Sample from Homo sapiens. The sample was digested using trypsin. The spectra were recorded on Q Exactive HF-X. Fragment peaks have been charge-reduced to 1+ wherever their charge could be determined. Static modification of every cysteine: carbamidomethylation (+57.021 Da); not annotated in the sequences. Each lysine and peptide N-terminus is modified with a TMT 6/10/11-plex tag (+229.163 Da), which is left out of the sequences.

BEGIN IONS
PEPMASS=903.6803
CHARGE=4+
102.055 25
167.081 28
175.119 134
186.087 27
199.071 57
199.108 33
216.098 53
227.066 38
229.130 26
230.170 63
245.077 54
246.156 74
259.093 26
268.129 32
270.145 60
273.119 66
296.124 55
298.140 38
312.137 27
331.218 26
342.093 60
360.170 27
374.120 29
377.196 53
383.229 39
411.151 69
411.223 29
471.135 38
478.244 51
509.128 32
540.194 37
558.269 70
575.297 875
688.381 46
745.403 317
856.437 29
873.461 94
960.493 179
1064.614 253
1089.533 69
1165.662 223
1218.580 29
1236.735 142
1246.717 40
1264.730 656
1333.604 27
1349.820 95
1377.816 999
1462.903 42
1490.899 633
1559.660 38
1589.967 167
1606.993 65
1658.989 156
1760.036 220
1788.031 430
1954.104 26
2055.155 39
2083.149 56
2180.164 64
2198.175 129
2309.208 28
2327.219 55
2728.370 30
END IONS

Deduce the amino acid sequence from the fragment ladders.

Charge 4+ and m/z 903.6803 put the neutral mass of the precursor at 3610.692 Da.

y series from the C-terminal end, starting value H2O + H+ (19.018):
y1 175.119: +156.101 = R
y2 246.156: +71.037 = A
y3 377.196: +131.040 = M
y4 478.244: +101.048 = T
y5 575.297: +97.053 = P
y6 688.381: +113.084 = L/I
y7 745.403: +57.022 = G
y8 873.461: +128.058 = Q
y9 960.493: +87.032 = S
y10 1089.533: +129.040 = E
y11 1218.580: +129.047 = E
y12 1333.604: +115.024 = D
Delta (MH+ - last y): 2278.10 = a gap, not read here

Take a proton (1.007) as the start and read the b series from the N-terminus:
b1 331.218: +330.211 = T with the terminal +229.16
b 1064.614: +733.396 = a gap, not read here
b 1165.662: +101.048 = T
b 1264.730: +99.068 = V
b 1377.816: +113.086 = L/I
b 1490.899: +113.083 = L/I
b 1589.967: +99.068 = V

Between the cleavages of b 1589.967 and y 1333.604, by the precursor mass: 689.14 = a gap, not read here

Together the steps give T[733.396 Da]TVLLV[689.14 Da]DEESQGLPTMAR, with each open stretch written as its mass. Any L could be I.

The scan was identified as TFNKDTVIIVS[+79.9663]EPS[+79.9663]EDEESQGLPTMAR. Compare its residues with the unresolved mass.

The gap of 733.396 is FNK[+229.1629]D, calculated 733.396.
The gap of 689.14 is S[+79.9663]EPS[+79.9663]E, calculated 689.135.
Its calculated mass is 3610.692 Da, and the precursor gives 3610.692.

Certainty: 99%
Annotated peaks: imm E = 102.055; y(1) = 175.119; internal QG = 186.087; internal PT = 199.108; internal SQ = 216.098; internal ED-18 = 227.066; y(2)-17 = 229.130; intact tag = 230.170; internal ED = 245.077; y(2) = 246.156; internal EE = 259.093; internal SQG = 273.119; b(1) = 331.218; y(3)-17 = 360.170; internal EDE = 374.120; y(3) = 377.196; y(4) = 478.244; internal PS[+79.9663]ED = 509.128; y(5)-17 = 558.269; y(5) = 575.297; y(6) = 688.381; y(7) = 745.403; y(8)-17 = 856.437; y(8) = 873.461; y(9) = 960.493; b(5) = 1064.614; y(10) = 1089.533; b(6) = 1165.662; y(11) = 1218.580; a(7) = 1236.735; b(7)-18 = 1246.717; b(7) = 1264.730; y(12) = 1333.604; a(8) = 1349.820; b(8) = 1377.816; a(9) = 1462.903; b(9) = 1490.899; b(10) = 1589.967; b(11)-98 = 1658.989; b(12)-98 = 1788.031